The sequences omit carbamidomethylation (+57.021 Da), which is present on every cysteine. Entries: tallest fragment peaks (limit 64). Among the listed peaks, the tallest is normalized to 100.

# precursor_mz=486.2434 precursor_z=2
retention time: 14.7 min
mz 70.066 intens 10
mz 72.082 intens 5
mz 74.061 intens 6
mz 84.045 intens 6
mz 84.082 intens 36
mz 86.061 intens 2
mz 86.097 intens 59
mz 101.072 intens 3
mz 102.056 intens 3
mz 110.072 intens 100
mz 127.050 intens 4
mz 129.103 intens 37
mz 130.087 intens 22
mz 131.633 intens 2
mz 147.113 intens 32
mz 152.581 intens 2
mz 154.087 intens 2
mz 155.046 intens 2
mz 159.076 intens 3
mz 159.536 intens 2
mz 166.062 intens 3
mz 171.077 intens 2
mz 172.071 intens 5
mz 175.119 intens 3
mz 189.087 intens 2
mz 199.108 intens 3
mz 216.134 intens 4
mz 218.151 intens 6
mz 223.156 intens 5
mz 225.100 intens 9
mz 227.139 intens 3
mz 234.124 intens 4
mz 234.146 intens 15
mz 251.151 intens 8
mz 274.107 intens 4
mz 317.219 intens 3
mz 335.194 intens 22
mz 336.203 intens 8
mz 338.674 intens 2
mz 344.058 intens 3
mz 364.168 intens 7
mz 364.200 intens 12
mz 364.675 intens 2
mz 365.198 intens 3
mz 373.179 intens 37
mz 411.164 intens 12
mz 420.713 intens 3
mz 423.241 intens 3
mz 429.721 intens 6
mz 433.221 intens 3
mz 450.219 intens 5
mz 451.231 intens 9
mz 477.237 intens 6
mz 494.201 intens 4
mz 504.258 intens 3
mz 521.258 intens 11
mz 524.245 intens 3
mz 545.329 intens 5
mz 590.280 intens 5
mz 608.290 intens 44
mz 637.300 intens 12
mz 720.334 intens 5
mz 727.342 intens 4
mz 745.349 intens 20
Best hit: (ac)-ALHSADTSK
How sure: very strong
Next best: none
PTMs: acetylation on the N-terminus | Molecular formula: C40H66N12O16 | Monoisotopic mass: 970.4720 Da | Error: +0.3 ppm | Bonds covered: 8 of 8 | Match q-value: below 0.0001
Matched peaks:
mz,ion
74.061,T immonium
84.082,K-NH3 immonium
86.061,a1
86.097,L/I immonium
110.072,H immonium
129.103,y1-H2O
130.087,y1-NH3
147.113,y1
159.076,internal SA
171.077,internal TS-H2O
189.087,internal TS
216.134,y2-H2O
223.156,internal LH-CO
225.100,internal HS
227.139,b2
234.146,y2
251.151,internal LH
335.194,y3
336.203,a3
364.200,b3
373.179,y7²⁺
411.164,internal HSAD
420.713,y8-H2O²⁺
429.721,y8²⁺
433.221,b4-H2O
450.219,y4
451.231,b4
477.237,precursor-H2O²⁺
504.258,b5-H2O
521.258,y5
590.280,y6-H2O
608.290,y6
637.300,b6
720.334,b7-H2O
727.342,y7-H2O
745.349,y7

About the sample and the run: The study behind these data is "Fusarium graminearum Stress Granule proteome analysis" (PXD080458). Species sampled: Fusarium graminearum. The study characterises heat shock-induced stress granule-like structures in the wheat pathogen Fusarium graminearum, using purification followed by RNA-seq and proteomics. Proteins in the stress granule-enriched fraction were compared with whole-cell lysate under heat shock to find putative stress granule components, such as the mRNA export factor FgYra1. Conditions of this sample: extract: stress granule-enriched fraction. Proteolysis: trypsin. The spectra were recorded on Q Exactive.